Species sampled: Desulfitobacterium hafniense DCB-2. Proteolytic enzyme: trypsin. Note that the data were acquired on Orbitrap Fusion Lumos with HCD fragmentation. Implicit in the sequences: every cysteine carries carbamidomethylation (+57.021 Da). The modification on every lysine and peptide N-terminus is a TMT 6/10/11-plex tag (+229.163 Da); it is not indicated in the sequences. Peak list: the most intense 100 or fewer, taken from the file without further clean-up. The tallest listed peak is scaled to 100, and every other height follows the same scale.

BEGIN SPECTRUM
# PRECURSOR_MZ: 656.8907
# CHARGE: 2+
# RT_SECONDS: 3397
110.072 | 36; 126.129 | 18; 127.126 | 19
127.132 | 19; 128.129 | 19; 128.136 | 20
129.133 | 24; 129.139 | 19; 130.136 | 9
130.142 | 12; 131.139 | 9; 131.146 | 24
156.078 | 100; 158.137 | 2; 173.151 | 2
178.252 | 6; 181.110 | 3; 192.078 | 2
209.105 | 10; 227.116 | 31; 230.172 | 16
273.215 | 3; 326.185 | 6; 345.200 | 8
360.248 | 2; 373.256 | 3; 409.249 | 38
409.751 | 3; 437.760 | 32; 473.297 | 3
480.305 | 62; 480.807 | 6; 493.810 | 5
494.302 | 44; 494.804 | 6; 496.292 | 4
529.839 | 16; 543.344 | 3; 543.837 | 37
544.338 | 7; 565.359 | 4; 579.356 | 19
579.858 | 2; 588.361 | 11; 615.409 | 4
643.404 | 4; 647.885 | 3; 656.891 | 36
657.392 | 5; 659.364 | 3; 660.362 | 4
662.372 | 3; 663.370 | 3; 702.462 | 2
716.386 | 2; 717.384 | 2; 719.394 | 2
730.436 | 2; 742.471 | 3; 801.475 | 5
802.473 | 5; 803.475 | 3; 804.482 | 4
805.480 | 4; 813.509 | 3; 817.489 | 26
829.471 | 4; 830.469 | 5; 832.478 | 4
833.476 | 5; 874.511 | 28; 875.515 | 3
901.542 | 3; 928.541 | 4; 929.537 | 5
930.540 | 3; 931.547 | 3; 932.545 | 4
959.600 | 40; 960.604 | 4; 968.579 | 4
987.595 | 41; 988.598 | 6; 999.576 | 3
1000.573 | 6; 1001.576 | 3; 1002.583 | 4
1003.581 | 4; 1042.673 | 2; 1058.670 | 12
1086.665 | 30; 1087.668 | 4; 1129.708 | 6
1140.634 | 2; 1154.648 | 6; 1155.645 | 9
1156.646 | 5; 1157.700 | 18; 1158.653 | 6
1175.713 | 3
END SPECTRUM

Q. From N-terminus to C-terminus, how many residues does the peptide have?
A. Residue count: 8.

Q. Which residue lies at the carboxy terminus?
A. Histidine, i.e. H.

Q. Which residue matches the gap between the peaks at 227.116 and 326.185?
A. The difference is 99.069, which corresponds to valine (V), residue mass 99.068.

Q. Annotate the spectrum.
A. y1 +H = 156.078, y2 +A = 227.116, y3 +V = 326.185, y5 +GI = 496.292, y7 +KD = 968.579, b1 +D = 345.200, b2 +K = 702.462, b3 +D = 817.489, b4 +G = 874.511, b4++ = 437.760, b5 +I = 987.595, b5++ = 494.302, b6 +V = 1086.665, b6++ = 543.837, b7 +A = 1157.700, b7++ = 579.356, y2-H2O = 209.105, a5 = 959.600, a6 = 1058.670, a7 = 1129.708, p-H2O++ = 647.885, p++ = 656.891, internal-KD = 473.297, internal-KDGI = 643.404, H immonium = 110.072, intact tag = 230.172, reporter = 126.129, reporter = 127.126, reporter = 127.132, reporter = 128.129, reporter = 128.136, reporter = 129.133, reporter = 129.139, reporter = 130.136, reporter = 130.142, reporter = 131.139, reporter = 131.146, b5++ isotope = 494.804, b6++ isotope = 544.338, b7++ isotope = 579.858, p++ isotope = 657.392, b4 isotope = 875.515, a5 isotope = 960.604, b5 isotope = 988.598, b6 isotope = 1087.668

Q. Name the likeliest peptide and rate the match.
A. DKDGIVAH - very high

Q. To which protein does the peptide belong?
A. 4Fe-4S ferredoxin iron-sulfur binding domain protein (Dhaf_3360, B8G2M8), residues 122 to 129.

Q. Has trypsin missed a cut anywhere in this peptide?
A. The count is 1, after K2.

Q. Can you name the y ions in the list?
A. y1, y2, y3, y5 and y7.